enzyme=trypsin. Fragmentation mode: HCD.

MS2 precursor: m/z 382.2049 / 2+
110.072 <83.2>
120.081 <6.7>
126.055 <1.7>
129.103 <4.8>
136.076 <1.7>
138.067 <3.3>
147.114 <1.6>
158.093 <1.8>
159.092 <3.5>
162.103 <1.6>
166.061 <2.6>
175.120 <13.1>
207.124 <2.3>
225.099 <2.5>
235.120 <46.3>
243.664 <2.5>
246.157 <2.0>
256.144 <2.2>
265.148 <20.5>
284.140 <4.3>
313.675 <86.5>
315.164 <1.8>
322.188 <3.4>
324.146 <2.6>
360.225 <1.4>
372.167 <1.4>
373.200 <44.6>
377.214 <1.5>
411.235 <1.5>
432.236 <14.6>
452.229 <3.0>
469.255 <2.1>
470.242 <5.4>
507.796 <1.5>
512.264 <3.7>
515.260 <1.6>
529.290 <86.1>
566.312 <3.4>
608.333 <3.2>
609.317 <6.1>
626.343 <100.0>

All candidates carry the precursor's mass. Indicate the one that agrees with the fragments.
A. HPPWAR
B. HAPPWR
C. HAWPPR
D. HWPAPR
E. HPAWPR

HPPWAR, candidate A. Matched b and y ions by option: 8 for A, 3 for B, 3 for C, 4 for D and 6 for E.

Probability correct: 99%
Explained peaks: y5 at 626.343, y5(2+) at 313.675, y4 at 529.290, imm. H at 110.072, b2 at 235.120, parent-18(2+) at 373.200, y4(2+) at 265.148, y3 at 432.236, y1 at 175.120, y5-17 at 609.317, internal-PW at 284.140, y4-17 at 512.264, imm. W at 159.092, internal-PPWA at 452.229, a2 at 207.124, internal-PW-28 at 256.144, y2 at 246.157, y1-17 at 158.093